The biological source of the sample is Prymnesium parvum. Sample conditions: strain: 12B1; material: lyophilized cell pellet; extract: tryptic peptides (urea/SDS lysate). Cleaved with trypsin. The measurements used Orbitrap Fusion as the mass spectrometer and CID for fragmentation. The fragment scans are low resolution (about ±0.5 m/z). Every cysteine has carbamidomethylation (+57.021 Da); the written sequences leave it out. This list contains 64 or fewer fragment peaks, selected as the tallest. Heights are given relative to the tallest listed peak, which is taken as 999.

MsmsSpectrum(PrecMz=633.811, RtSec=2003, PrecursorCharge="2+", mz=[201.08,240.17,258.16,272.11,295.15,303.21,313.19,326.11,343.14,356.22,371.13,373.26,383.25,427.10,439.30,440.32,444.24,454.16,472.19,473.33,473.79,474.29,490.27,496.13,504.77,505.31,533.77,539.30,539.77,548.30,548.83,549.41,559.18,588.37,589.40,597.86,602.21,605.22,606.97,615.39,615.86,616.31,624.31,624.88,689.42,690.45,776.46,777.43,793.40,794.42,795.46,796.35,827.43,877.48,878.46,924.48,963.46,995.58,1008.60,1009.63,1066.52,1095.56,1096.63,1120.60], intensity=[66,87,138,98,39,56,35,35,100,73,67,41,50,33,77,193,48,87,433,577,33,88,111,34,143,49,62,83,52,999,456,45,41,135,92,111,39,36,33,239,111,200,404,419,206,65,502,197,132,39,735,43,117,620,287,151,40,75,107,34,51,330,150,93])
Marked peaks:
440.32,y4
795.46,y7
924.48,y8
995.58,y9
1066.52,y10
533.77,y10^2
201.08,b2
272.11,b3
343.14,b4
472.19,b5
827.43,b8
1120.60,b11
454.16,b5-18
444.24,a5
624.88,precursor-18^2
796.35,y7 iso1
Rank 1: AEAAEPEEPPVK (firm, 99%)
Modifications: none; Molecular formula: C55H87N13O21; Monoisotopic mass: 1265.6139 Da; Share of listed intensity explained: 27%; Cleavages seen: 6 of 11; Protein match: NAD(P)(+)--arginine ADP-ribosyltransferase (AB1Y20_013272, A0AB34IL50); Residues: 95-106; Taxon: Prymnesium parvum; Precursor neutral mass: 1265.607 Da; Order taken from the database: A1-E2, P6-E8, P9-V11